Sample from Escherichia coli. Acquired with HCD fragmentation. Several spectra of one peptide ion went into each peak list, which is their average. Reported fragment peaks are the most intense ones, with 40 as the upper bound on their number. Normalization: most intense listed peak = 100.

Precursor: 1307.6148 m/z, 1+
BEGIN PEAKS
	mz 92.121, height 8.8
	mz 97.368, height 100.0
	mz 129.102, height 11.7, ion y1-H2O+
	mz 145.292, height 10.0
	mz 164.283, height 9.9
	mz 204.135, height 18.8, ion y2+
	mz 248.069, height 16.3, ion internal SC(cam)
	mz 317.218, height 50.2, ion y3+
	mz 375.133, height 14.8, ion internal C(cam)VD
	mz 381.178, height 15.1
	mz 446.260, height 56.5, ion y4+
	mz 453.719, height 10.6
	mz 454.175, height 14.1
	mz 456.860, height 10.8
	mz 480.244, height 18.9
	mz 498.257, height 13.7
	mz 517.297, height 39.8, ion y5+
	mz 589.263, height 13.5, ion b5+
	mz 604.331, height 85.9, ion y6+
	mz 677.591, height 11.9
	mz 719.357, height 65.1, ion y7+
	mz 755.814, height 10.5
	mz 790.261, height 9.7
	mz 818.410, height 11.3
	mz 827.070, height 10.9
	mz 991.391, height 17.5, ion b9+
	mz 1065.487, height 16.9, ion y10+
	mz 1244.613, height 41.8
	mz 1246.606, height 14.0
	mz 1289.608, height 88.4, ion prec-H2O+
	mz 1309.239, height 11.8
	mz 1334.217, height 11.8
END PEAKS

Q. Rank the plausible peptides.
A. {"EISC(cam)VDSAELGK": 0.99}

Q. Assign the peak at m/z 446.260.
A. The ion y4+ gives the peak at m/z 446.260; it corresponds to the last 4 residues (ELGK), charge 1+.

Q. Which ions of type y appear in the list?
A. y2, y3, y4, y5, y6, y7 and y10.

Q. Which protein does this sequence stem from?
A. Phosphoglucosamine mutase (glmM, P31120), residues 136 to 147.

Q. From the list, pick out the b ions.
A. b5 and b9.